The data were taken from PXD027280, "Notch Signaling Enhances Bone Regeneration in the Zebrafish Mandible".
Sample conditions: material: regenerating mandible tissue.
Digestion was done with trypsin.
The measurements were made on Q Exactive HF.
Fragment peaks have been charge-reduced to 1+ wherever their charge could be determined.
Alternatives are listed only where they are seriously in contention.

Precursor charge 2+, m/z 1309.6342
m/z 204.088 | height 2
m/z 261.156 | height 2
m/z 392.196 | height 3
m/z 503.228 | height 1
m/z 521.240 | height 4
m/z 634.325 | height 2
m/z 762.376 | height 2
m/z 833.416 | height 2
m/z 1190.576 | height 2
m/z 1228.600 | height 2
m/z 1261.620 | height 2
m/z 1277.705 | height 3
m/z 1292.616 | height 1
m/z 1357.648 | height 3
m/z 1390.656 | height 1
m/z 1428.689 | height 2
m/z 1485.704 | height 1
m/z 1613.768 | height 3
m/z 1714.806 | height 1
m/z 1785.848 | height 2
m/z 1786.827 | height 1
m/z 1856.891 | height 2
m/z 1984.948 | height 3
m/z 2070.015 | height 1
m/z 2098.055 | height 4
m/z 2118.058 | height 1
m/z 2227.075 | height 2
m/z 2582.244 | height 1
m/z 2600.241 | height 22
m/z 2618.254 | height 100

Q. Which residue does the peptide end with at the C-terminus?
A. K, lysine.

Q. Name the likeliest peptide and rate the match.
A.
  ELEEISERLEEAGGATAAQIEMNK, probability 99%

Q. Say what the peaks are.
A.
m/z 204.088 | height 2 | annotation ?
m/z 261.156 | height 2 | annotation y2
m/z 392.196 | height 3 | annotation y3
m/z 503.228 | height 1 | annotation y4-H2O
m/z 521.240 | height 4 | annotation y4
m/z 634.325 | height 2 | annotation y5
m/z 762.376 | height 2 | annotation y6
m/z 833.416 | height 2 | annotation y7
m/z 1190.576 | height 2 | annotation y12
m/z 1228.600 | height 2 | annotation b10
m/z 1261.620 | height 2 | annotation y13
m/z 1277.705 | height 3 | annotation ?
m/z 1292.616 | height 1 | annotation ?
m/z 1357.648 | height 3 | annotation b11
m/z 1390.656 | height 1 | annotation y14
m/z 1428.689 | height 2 | annotation b12
m/z 1485.704 | height 1 | annotation b13
m/z 1613.768 | height 3 | annotation b15
m/z 1714.806 | height 1 | annotation b16
m/z 1785.848 | height 2 | annotation b17
m/z 1786.827 | height 1 | annotation ?
m/z 1856.891 | height 2 | annotation b18
m/z 1984.948 | height 3 | annotation b19
m/z 2070.015 | height 1 | annotation ?
m/z 2098.055 | height 4 | annotation b20
m/z 2118.058 | height 1 | annotation y20
m/z 2227.075 | height 2 | annotation b21
m/z 2582.244 | height 1 | annotation ?
m/z 2600.241 | height 22 | annotation ?
m/z 2618.254 | height 100 | annotation parent